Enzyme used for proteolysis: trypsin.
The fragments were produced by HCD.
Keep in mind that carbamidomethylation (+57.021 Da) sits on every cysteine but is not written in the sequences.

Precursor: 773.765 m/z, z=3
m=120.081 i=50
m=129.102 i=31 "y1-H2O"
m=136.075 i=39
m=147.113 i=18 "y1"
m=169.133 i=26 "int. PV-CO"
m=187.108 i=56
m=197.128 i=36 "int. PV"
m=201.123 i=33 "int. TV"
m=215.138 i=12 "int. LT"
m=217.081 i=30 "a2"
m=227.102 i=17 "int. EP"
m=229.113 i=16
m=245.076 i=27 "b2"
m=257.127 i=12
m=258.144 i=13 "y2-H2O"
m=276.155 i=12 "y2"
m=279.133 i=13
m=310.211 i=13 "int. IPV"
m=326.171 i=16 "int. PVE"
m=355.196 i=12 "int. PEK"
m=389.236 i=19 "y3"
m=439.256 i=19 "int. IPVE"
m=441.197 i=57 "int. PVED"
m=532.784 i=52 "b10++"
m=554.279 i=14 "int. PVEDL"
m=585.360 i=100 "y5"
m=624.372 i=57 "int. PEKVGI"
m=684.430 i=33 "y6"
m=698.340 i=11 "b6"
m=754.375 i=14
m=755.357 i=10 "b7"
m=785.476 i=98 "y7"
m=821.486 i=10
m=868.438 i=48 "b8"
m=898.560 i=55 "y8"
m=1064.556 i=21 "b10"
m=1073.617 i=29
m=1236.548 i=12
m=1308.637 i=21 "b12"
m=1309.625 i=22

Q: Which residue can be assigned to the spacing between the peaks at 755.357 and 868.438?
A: Difference 113.081, in line with leucine or isoleucine (L/I) (residue mass 113.084).

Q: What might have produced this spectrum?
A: DEPEKVGIPVEDLLTVPVIEK [0.99]

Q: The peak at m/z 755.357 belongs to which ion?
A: You are looking at b7 at m/z 755.357, which corresponds to the first 7 residues (DEPEKVG), charge 1+.

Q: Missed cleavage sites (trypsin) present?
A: 1 in total, after K5.